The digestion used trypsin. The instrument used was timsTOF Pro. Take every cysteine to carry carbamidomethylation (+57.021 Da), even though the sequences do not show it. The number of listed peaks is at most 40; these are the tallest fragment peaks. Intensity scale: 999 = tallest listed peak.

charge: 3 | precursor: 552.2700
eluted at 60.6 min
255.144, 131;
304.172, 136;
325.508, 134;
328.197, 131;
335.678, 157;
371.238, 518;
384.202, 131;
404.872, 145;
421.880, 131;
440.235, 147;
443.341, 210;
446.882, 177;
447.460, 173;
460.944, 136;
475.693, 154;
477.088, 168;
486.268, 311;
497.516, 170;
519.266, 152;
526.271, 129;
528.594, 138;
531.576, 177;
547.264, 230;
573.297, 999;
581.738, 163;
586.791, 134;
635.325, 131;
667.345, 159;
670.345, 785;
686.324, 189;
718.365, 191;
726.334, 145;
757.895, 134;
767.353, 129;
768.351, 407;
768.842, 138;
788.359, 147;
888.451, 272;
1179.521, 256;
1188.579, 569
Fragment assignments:
371.238	y(3)
486.268	y(4)
573.297	y(5)
670.345	y(6)
335.678	y(6)++
888.451	y(8)
526.271	y(9)++
1188.579	y(10)
767.353	b(6)
255.144	y(2)-NH3
635.325	y(11)-H2O++
384.202	internal FVH
547.264	internal YFVH
Interpretation: GYFVHYFAPSDVPR, 99%
Formula: C80H107N19O20 | Mass error: -3.5 ppm | Intensity explained: 50%